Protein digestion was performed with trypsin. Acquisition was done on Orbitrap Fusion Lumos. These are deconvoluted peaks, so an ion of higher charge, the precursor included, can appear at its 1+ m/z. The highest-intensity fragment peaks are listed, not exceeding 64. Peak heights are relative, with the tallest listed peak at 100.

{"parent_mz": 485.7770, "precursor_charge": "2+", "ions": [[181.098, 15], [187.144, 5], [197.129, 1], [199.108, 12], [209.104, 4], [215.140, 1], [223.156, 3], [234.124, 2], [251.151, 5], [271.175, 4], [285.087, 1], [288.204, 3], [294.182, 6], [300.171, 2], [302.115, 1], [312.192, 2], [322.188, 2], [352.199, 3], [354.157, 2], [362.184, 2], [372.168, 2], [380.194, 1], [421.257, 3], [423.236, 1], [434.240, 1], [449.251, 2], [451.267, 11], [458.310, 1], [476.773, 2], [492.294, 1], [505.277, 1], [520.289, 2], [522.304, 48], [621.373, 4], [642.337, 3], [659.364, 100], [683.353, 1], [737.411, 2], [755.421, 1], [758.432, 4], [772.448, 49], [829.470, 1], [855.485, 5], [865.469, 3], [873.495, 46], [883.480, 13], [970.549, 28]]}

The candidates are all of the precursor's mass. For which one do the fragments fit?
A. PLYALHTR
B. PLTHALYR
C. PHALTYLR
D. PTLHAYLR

Answer: D
b and y ion matches: 1 for A, 7 for B, 5 for C and 11 for D.

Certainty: secure, 99%
What each peak is: 288.20: y2; 451.27: y3; 522.30: y4; 659.36: y5; 772.45: y6; 873.50: y7; 199.11: b2; 312.19: b3; 449.25: b4; 520.29: b5; 683.35: b6; 271.18: y2-NH3; 434.24: y3-NH3; 505.28: y4-NH3; 642.34: y5-NH3; 755.42: y6-NH3; 855.49: y7-H2O; 181.10: b2-H2O; 294.18: b3-H2O; 421.26: a4; 492.29: a5; 476.77: precursor-H2O 2+; 970.55: precursor; 187.14: internal TL-CO; 197.13: internal TL-H2O; 209.10: internal HA; 215.14: internal TL; 223.16: internal LH-CO; 251.15: internal LH; 322.19: internal LHA; 352.20: internal TLH; 372.17: internal HAY; 423.24: internal TLHA